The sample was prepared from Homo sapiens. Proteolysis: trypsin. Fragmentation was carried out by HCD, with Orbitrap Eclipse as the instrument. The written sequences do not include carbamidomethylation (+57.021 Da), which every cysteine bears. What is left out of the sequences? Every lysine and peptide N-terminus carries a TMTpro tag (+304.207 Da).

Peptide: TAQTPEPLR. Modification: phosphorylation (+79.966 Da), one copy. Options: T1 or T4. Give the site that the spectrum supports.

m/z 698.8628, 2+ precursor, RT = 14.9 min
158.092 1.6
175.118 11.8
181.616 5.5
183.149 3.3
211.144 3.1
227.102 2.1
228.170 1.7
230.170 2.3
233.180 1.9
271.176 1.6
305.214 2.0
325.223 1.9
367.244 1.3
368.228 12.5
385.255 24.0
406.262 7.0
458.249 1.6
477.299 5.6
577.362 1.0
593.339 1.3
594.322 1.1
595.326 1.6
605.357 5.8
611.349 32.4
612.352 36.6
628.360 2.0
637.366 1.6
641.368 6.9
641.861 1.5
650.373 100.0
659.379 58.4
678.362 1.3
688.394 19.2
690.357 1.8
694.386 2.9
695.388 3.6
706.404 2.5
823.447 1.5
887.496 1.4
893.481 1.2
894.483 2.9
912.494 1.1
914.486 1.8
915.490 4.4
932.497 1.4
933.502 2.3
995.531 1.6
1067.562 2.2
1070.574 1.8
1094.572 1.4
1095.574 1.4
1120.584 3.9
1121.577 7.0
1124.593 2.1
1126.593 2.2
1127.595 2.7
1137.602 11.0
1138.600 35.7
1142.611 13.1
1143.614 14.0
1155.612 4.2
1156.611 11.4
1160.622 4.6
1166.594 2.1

It sits on T4: TAQT[+79.9663]PEPLR. What is seen for b1 at 406.262, b2 at 477.299 and b3 at 605.357 fits T4 and does not fit T1.

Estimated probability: 0.99
Annotated peaks: 611.349 y5, 385.255 y3, 688.394 b4-H3PO4, 368.228 y3-NH3, 175.118 y1, 406.262 b1, 605.357 b3, 477.299 b2, 694.386 y6-H3PO4, 305.214 tag ion, 914.486 b6-H3PO4, 271.176 y2-NH3, 158.092 y1-NH3, 367.244 y3-H2O, 593.339 y5-H2O, 893.481 y8-H3PO4, 594.322 y5-NH3, 577.362 a3